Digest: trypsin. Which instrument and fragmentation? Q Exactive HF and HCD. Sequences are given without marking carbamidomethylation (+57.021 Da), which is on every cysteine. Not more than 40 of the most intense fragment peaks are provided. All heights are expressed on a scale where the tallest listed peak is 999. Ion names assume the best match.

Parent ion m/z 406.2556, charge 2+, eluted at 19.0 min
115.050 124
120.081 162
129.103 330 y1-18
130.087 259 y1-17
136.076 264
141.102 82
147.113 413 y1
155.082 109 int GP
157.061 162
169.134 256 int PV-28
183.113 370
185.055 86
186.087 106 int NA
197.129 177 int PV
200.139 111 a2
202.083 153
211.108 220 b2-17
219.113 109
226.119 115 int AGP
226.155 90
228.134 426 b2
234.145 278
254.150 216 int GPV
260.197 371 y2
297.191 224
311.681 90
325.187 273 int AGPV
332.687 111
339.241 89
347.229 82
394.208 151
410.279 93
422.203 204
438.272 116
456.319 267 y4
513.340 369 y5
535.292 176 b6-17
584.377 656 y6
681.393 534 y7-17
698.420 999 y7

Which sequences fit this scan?
* INAGPVIK | 99%

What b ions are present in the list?
b2.

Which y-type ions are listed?
y1, y2, y4, y5, y6 and y7.

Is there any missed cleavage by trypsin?
None were missed.

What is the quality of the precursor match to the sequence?
m/z calculated: 406.2554. Resulting error: +0.4 ppm.